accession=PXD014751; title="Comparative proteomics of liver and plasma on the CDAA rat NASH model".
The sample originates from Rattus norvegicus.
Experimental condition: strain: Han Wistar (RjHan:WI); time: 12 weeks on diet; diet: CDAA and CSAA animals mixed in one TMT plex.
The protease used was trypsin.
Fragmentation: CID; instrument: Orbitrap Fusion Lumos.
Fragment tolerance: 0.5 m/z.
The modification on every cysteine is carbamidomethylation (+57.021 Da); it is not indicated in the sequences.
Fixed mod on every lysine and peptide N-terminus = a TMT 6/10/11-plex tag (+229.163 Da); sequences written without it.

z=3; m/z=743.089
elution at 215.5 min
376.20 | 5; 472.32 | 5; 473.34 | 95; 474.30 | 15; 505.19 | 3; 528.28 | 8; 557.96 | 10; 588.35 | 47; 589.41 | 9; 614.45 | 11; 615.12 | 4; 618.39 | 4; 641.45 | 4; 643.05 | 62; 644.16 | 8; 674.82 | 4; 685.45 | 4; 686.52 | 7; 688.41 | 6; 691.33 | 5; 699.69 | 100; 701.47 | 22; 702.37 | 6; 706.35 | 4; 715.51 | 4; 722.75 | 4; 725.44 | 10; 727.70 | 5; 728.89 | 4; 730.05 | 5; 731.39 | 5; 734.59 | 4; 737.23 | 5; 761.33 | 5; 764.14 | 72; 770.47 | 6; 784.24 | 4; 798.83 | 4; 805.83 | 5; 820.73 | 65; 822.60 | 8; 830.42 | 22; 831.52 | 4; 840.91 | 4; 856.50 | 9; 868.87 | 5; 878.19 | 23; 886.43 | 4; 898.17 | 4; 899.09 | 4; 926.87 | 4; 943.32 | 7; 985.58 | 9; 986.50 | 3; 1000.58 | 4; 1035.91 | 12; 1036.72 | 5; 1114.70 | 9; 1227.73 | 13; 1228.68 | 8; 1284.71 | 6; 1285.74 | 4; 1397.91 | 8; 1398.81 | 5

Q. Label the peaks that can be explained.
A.
376.20,y1
472.32,y6++
473.34,y2
474.30,y2 isotope
557.96,b8++
588.35,y3
589.41,y3 isotope
614.45,b9++
643.05,b10++
699.69,b11++
701.47,y4
702.37,y4 isotope
725.44,b5-H2O
764.14,b12++
820.73,b13++
830.42,y5
831.52,y5 isotope
856.50,b6
878.19,b14++
985.58,b7
986.50,b7 isotope
1000.58,y7
1114.70,b8
1227.73,b9
1228.68,b9 isotope
1284.71,b10
1285.74,b10 isotope
1397.91,b11
1398.81,b11 isotope

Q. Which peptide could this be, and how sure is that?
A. TQNLGLEELGIELDPK
Match confidence: 0.99
Other possibilities: none in contention

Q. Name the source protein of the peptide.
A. Dihydrolipoyl dehydrogenase, mitochondrial (Dld, Q6P6R2), residues 319 to 334.

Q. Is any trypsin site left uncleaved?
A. No.